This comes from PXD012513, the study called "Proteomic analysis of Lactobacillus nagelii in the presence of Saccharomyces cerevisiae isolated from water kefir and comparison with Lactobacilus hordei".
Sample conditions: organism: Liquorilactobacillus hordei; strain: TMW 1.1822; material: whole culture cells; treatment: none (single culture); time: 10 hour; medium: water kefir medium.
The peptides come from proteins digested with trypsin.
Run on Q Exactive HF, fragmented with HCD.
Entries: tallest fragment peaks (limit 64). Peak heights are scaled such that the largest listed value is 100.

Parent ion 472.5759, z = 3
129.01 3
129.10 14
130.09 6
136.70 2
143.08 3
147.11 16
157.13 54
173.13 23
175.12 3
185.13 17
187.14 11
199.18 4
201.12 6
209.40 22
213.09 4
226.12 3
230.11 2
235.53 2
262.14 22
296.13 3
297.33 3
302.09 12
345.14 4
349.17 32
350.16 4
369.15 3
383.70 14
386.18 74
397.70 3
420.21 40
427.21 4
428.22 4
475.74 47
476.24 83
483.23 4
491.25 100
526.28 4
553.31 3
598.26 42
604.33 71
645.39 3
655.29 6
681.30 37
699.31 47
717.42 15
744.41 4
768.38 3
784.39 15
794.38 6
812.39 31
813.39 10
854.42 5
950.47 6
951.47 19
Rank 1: RGGDPDTLIAASDK
How sure: secure
Modifications: none
Molecular formula: C58H98N18O23
Mass error: +0.5 ppm
Share of listed intensity explained: 68%
Bond coverage: 10 of 13
Neutral mass: 1414.706 Da
Peak identities: 129.10: y1-H2O; 130.09: y1-NH3; 143.08: int. AA; 147.11: y1; 157.13: int. IA-CO; 185.13: int. IA; 213.09: int. DP; 230.11: int. AAS; 262.14: y2; 349.17: y3; 350.16: b7++; 369.15: b4-NH3; 386.18: b4; 397.70: b8-H2O++; 420.21: y4; 483.23: b5; 491.25: y5; 598.26: b6; 604.33: y6; 681.30: b7-H2O; 699.31: b7; 717.42: y7; 784.39: a8; 794.38: b8-H2O; 812.39: b8